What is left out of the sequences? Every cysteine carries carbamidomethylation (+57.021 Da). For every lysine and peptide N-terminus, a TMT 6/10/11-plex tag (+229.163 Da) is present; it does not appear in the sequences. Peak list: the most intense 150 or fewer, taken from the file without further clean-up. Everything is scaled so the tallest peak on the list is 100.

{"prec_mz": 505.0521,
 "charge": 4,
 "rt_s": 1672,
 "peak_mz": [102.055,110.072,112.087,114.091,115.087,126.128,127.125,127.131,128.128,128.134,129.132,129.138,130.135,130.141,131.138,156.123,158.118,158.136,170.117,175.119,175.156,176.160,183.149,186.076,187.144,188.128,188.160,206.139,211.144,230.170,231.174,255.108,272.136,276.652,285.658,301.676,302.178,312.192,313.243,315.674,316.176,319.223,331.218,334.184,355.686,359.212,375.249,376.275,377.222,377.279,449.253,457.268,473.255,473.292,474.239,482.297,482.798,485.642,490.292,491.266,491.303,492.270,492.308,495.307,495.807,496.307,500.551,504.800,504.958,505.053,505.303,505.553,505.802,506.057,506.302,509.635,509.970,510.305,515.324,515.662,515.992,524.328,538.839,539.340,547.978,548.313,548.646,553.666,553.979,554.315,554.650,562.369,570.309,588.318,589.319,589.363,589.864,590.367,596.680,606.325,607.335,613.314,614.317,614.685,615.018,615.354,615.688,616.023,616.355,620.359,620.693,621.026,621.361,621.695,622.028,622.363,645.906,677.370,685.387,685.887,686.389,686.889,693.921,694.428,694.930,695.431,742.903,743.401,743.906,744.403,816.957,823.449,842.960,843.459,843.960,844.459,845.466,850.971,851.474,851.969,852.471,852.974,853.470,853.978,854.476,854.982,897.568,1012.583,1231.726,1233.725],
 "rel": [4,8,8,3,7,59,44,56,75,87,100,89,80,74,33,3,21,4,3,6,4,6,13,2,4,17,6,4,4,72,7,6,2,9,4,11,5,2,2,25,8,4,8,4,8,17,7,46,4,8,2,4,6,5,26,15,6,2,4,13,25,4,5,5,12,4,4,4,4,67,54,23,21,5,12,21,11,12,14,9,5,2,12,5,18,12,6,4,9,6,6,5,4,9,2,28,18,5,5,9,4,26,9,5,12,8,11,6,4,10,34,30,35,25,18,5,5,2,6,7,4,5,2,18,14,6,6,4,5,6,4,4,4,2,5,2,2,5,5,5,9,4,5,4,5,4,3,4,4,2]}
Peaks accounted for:
  376.28 y1 +K
  491.30 y2 +D
  606.33 y3 +D
  482.30 y4 2+ +K
  538.84 y5 2+ +I
  589.36 y6 2+ +T
  645.91 y7 2+ +I
  694.43 y8 2+ +P
  515.32 y9 3+ +R
  553.67 y10 3+ +D
  359.21 b1 +E
  474.24 b2 +D
  315.67 b3 2+ +R
  509.64 b9 3+
  547.98 b10 3+ +D
  473.29 y2-H2O
  588.32 y3-H2O
  613.31 b3-NH3
  355.69 b4-NH3 2+
  823.45 b5-NH3
  331.22 a1
  500.55 precursor-H2O 4+
  505.05 precursor 4+
  183.15 int(PI-CO)
  211.14 int(PI)
  272.14 int(DR)
  312.19 int(PIT)
  102.06 immonium E
  112.09 immonium R-NH3
  230.17 whole tag
  126.13 reporter ion
  127.13 reporter ion
  127.13 reporter ion
  128.13 reporter ion
  128.13 reporter ion
  129.13 reporter ion
  129.14 reporter ion
  130.14 reporter ion
  130.14 reporter ion
  131.14 reporter ion
  231.17 whole tag isotope
  316.18 b3 2+ isotope
  377.28 y1 isotope
  482.80 y4 2+ isotope
  492.31 y2 isotope
  505.30 precursor 4+ isotope
  505.55 precursor 4+ 2nd isotope
  505.80 precursor 4+ 3rd isotope
  509.97 b9 3+ isotope
  510.31 b9 3+ 2nd isotope
  515.66 y9 3+ isotope
  515.99 y9 3+ 2nd isotope
  539.34 y5 2+ isotope
  548.31 b10 3+ isotope
  548.65 b10 3+ 2nd isotope
  589.32 y3-H2O isotope
  589.86 y6 2+ isotope
  590.37 y6 2+ 2nd isotope
  614.32 b3-NH3 isotope
  694.93 y8 2+ isotope
  695.43 y8 2+ 2nd isotope
Top candidate: EDRPITIKDDK
Confidence: 99%
Alternatives: none
Mods: only the fixed ones
Calculated monoisotopic mass: 2016.1824 Da
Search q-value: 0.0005
Source protein: Vacuolar protein sorting-associated protein 28 homolog (Vps28, Q9D1C8)
Protein positions: 112-122
Precursor neutral mass: 2016.179 Da
Order not fixed by the main ion series: none

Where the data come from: Sample species: Mus musculus. Experimental condition: strain: C57BL/6 background; material: tibialis anterior muscle; health: mixed: healthy and Duchenne muscular dystrophy models; multiplexed genotypes: wild type, mdx, mdx52 (3 mice each); fraction: IEF fraction 57. Digestion was done with trypsin. Spectra from Q Exactive, fragmentation method HCD.